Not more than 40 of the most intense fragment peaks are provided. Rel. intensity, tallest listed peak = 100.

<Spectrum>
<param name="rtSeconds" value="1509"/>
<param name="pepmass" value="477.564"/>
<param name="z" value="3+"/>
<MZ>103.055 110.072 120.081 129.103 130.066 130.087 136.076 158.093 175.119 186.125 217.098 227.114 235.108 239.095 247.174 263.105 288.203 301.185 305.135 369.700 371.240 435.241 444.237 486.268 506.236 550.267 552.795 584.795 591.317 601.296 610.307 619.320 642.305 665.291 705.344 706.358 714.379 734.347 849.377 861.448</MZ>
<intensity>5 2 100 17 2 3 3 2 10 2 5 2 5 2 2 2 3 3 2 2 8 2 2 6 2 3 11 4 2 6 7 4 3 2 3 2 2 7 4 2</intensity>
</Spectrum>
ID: FDSRFLDDM[Oxidation]LR (firm)
Modified residues: oxidation on M9
Monoisotopic mass: 1429.6660 Da
Backbone bonds with an ion: 8 of 10
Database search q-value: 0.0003
Neutral mass: 1429.670 Da
Stretches of unproven order: S3-R4, F5-L6
Ion assignments: y1 175.119 | y2 288.203 | y3 435.241 | y4 550.267 | y5 665.291 | y9²⁺ 584.795 | y10²⁺ 642.305 | b2 263.105 | b4 506.236 | y1-NH3 158.093 | y3-CH4SO 371.240 | y4-CH4SO 486.268 | y5-CH4SO 601.296 | y6-CH4SO 714.379 | y7-CH4SO 861.448 | y9-CH4SO²⁺ 552.795 | y10-CH4SO²⁺ 610.307 | a2 235.108 | imm. F 120.081

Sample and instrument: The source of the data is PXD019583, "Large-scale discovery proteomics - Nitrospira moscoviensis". The sample under study is from Nitrospira moscoviensis. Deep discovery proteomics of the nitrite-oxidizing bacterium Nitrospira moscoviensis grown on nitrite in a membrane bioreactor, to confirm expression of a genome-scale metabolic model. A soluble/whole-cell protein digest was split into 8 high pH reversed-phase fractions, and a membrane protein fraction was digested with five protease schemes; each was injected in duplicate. Digestion was done with trypsin. Spectra from Q Exactive.